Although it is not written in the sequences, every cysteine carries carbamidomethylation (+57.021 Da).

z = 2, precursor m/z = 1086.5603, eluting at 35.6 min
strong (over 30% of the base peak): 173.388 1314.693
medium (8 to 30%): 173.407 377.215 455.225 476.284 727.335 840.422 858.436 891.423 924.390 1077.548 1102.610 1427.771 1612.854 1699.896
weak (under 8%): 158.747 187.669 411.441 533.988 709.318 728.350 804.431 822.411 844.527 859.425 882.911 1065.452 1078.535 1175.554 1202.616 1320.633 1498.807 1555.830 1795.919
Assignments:
y3 +TTR: 377.215
y4 +V: 476.284
y8: 844.527
y10 +EE: 1102.610
y12 +PD: 1314.693
y13 +L: 1427.771
y14 +A: 1498.807
y15 +G: 1555.830
y16 +G: 1612.854
y17 +S: 1699.896
b11: 858.436
b20: 1795.919
b6-18: 455.225
b10-18: 727.335
b11-18: 840.422
prec-18(2+): 1077.548
Ranking: {"GSGTGLSGGALPDEEGVLVVTTR": "good"}
Modifications: none
Monoisotopic mass: 2171.1070 Da
Precursor error: -0.4 ppm
Share of listed intensity explained: 65%
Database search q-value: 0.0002
Source protein: Putative FAD-linked oxidoreductase (FEAC_22310, A0A0D8FUV2)
Location: 74-96
Organism: Ferrimicrobium acidiphilum
Measured neutral mass: 2171.106 Da
Order taken from the database: G1-L6, P12-D13, G16-V19, T21-R23

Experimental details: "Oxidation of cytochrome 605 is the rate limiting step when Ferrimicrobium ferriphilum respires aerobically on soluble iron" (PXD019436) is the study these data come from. The sample was sourced from Ferrimicrobium acidiphilum DSM 19497. Experimental condition: run type: fraction series; strain: DSM 19497; material: cells; fraction: basic reverse phase fraction 07. The sample was digested using trypsin. Instrument and fragmentation method: Orbitrap Fusion, HCD.